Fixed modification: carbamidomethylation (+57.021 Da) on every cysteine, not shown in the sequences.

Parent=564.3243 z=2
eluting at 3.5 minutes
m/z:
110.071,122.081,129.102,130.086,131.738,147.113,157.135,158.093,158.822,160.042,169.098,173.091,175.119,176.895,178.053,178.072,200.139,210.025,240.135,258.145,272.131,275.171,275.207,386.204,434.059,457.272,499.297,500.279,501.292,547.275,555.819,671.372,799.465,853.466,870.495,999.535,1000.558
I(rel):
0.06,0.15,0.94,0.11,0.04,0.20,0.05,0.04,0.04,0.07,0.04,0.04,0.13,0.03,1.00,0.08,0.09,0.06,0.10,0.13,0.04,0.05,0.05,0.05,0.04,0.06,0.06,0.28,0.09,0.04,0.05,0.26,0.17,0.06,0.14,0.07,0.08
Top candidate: KEAKPAVEQK (confident)
Molecular formula: C49H86N14O16; Calculated mass: 1126.6346 Da; Cleavages seen: 6 of 9; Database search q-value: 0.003; Precursor neutral mass: 1126.634 Da
Fragment assignments:
147.113,y1
275.171,y2
671.372,y6
799.465,y7
870.495,y8
999.535,y9
500.279,y9²⁺
258.145,b2
457.272,b4
853.466,b8
129.102,y1-H2O
130.086,y1-NH3
386.204,y3-H2O
240.135,b2-H2O
555.819,precursor-NH3²⁺

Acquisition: Sample conditions: organism: human gut metagenome; material: feces (ex vivo cultured gut microbiota). Proteins were cut into peptides with trypsin. Instrument: Orbitrap Exploris 480, HCD.